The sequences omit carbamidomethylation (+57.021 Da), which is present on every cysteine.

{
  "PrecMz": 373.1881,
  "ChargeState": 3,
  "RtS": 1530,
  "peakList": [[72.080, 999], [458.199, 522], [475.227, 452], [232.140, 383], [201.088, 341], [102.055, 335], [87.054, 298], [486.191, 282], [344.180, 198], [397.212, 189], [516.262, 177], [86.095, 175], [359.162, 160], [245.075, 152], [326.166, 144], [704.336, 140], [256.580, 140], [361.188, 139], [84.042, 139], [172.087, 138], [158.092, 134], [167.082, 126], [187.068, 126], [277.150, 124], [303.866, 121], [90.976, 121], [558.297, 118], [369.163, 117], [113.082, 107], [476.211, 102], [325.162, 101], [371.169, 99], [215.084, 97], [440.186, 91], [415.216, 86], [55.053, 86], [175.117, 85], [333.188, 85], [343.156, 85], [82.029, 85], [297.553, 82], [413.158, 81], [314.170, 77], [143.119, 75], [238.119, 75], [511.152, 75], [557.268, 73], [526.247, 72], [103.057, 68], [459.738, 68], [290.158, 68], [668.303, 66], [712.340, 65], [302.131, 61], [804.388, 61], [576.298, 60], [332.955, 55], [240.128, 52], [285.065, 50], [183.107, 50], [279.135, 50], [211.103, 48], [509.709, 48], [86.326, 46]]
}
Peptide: AELTEVNEGR
Match probability: 99%
Precursor mass error: +1.2 ppm
Intensity explained: 51%
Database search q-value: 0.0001
From protein: succinate dehydrogenase (sdhA, I3R8D5)
Protein positions: 287-296
Peaks accounted for:
72.080,immonium V
458.199,y4-NH3
475.227,y4
232.140,y2
201.088,b2
102.055,immonium E
344.180,int(ELT)
397.212,b4-H2O
86.095,immonium L/I
361.188,y3
172.087,y3-H2O^2
158.092,y1-NH3
415.216,b4
175.117,y1
314.170,b3
238.119,y4^2
557.268,y5-NH3
526.247,b5-H2O
103.057,immonium E isotope
804.388,y7
279.135,y5-NH3^2

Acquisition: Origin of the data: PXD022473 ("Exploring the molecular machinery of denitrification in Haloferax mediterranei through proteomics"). Organism(s): Haloferax mediterranei ATCC 33500. Conditions of this sample: strain: R-4 (ATCC 33500); material: membrane fraction (detergent micelles); genotype: wild type; treatment: anaerobic with 50 mM nitrate (denitrifying); time: 6 days anaerobic incubation; medium: 20% salt water with 0.5% yeast extract; extract: Triton X-100 solubilised membrane proteins; method: reversed-phase peptide LC, positive ESI QTOF, Auto MS/MS. For digestion, trypsin was used. Dissociation method: CID.